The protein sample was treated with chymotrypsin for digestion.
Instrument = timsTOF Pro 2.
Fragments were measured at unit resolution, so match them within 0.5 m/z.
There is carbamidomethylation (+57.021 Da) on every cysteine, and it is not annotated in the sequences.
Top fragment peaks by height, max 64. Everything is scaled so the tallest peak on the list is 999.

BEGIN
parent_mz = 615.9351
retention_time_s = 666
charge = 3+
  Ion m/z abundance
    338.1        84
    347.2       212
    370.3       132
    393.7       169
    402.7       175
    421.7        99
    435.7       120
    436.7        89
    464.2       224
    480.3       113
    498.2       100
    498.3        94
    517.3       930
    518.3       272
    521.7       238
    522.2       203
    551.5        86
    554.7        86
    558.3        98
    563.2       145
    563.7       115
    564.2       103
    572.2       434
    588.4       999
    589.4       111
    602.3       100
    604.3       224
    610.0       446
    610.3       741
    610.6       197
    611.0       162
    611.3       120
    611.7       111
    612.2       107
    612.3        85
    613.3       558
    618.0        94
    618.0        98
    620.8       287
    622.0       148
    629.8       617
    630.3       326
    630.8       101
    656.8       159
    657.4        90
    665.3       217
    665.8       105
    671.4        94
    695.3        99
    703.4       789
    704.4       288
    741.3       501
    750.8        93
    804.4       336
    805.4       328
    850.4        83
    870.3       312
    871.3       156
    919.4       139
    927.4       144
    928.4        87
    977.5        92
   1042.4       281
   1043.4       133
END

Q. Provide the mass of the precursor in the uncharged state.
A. In daltons, 1844.783, from (m/z − 1.00728) × 3.

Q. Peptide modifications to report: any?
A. No, nothing to report.

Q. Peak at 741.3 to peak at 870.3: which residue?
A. The spacing comes out at 129.0. That corresponds to glutamate (E), residue mass 129.0.

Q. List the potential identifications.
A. TMHQDQEGDTDAGLKAE
P(correct): 99%

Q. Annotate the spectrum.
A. 347.2 (y3+), 402.7 (y8++), 435.7 (b7++), 464.2 (b8++), 498.2 (b4+), 517.3 (y5+), 518.3 (y5+ isotope), 521.7 (b9++), 572.2 (b10++), 588.4 (y6+), 589.4 (y6+ isotope), 610.3 (precursor-H2O+++), 613.3 (b5+), 629.8 (b11++), 665.3 (b12++), 703.4 (y7+), 704.4 (y7+ isotope), 741.3 (b6+), 804.4 (y8+), 870.3 (b7+), 871.3 (b7+ isotope), 919.4 (y9+), 927.4 (b8+), 928.4 (b8+ isotope), 1042.4 (b9+), 1043.4 (b9+ isotope)